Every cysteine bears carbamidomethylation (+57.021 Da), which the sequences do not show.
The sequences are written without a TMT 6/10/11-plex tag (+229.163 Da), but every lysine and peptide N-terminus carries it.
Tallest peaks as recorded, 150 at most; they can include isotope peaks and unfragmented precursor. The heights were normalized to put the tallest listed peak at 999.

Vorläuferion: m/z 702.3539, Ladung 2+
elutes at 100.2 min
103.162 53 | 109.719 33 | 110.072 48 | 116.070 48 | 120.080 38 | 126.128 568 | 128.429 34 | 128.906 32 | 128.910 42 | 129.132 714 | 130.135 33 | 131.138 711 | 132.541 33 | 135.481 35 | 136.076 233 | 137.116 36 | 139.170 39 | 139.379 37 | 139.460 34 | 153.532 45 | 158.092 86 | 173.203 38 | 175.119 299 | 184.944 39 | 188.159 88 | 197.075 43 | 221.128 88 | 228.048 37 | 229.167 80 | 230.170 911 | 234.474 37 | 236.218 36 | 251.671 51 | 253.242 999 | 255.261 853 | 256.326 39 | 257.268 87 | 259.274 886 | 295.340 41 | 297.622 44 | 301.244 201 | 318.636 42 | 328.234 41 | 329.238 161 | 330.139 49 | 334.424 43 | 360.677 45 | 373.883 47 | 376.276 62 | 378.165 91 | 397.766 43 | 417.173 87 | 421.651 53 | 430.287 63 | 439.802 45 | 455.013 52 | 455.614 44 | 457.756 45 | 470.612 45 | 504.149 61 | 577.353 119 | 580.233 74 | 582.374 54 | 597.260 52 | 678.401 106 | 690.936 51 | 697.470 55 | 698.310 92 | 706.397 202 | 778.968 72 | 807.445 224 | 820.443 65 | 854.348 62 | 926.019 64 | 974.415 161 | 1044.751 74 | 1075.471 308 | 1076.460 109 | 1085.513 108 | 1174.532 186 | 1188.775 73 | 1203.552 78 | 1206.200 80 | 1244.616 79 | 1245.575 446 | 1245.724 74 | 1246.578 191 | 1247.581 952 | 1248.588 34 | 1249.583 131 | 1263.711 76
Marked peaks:
cleaved tag 230.17
reporter 129.13
reporter 131.14
reporter 126.13
y9 1075.47
y1 175.12
Imm-Y 136.08
b5 807.45
b4 706.40
a1 301.24
b1 329.24
y8 974.42
b3 577.35
a4 678.40
y6 698.31
int. TFE 378.17
y4-NH3 417.17
y1-NH3 158.09
y5-NH3 580.23
b2 430.29
y5 597.26
y3-NH3 330.14
Imm-F 120.08
reporter 130.14
Suggested sequence: VTFETYSGDR
P(correct): 99%
Alternatives: none close
PTMs: only the fixed ones; Formula: C59[13C]4H95N14[15N]O21; Error: +0.1 ppm; Matched intensity: 42%; Bond coverage: 6 of 9; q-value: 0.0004; Order not shown by the fragments: Y6-D9

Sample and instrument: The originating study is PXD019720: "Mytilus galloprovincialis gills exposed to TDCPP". The sample originates from Mytilus galloprovincialis. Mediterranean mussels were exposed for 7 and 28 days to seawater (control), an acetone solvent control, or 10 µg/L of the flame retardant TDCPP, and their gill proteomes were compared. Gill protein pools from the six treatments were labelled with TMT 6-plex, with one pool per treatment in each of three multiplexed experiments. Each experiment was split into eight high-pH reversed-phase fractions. Sample details: run type: fraction series; material: gills; mixed conditions: control, solvent control (acetone) and TDCPP 10 µg/L at 7 and 28 days; extract: high pH reversed-phase peptide fraction; fraction: fraction 3. The proteins underwent trypsin digestion. Instrument of acquisition: LTQ Orbitrap Elite.